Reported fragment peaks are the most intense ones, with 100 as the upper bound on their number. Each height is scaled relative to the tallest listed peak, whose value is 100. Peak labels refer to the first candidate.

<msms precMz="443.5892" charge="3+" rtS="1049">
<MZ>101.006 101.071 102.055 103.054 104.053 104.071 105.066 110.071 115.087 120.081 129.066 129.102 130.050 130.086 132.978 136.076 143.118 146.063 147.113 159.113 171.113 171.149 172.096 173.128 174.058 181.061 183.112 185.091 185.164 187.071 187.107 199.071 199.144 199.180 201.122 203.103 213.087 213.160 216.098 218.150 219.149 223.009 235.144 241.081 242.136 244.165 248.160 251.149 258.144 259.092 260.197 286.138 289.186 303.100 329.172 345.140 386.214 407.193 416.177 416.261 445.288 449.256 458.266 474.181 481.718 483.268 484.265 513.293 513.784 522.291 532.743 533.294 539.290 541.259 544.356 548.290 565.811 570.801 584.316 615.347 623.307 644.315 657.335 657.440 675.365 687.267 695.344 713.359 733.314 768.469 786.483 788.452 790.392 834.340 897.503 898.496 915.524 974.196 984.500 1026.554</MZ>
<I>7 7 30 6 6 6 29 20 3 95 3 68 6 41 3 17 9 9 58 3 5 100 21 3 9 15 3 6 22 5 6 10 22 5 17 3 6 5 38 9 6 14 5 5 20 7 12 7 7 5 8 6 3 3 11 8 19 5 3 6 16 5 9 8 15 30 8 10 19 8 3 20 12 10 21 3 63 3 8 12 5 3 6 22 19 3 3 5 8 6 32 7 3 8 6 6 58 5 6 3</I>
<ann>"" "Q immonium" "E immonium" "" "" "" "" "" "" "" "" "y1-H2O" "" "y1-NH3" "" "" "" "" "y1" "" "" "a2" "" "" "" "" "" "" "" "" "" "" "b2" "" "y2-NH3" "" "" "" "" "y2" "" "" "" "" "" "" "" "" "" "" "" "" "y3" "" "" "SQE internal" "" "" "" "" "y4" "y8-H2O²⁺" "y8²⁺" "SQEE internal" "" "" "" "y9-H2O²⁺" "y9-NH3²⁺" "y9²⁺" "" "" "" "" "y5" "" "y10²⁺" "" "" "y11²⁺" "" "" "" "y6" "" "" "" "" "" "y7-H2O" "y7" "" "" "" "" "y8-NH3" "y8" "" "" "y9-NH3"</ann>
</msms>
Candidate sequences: {"VVSQEEIVRAAK": "99%"}
Mods: none
Organism: Homo sapiens

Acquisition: Sample from Homo sapiens. Sample details: method: Q Exactive, LC-MS/MS. Enzyme: trypsin. Fragmentation: HCD.